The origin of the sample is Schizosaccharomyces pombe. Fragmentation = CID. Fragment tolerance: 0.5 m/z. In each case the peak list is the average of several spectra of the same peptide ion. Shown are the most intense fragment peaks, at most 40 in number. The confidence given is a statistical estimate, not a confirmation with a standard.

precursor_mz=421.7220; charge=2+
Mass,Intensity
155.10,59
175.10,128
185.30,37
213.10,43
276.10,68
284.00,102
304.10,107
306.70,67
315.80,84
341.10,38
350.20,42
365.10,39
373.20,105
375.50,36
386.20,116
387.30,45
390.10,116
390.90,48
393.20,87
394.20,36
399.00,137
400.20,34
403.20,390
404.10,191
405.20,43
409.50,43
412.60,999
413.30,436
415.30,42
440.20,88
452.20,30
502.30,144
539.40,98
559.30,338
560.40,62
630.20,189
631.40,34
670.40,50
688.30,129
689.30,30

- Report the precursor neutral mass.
  (m/z − 1.00728) × 2 = 841.429 Da.

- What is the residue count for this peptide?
  8 residues.

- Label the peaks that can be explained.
  175.10 -> y1 | 304.10 -> y2 | 403.20 -> y3 | 502.30 -> y4 | 559.30 -> y5 | 688.30 -> y6 | 393.20 -> y7(2+) | 155.10 -> b2 | 284.00 -> b3 | 341.10 -> b4 | 440.20 -> b5 | 539.40 -> b6 | 386.20 -> y3-NH3 | 670.40 -> y6-H2O | 412.60 -> prec-H2O(2+) | 560.40 -> y5 isotope | 689.30 -> y6 isotope

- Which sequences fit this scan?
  {"GPEGVVER": "firm, 99%"}

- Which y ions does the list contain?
  y1, y2, y3, y4, y5, y6 and y7.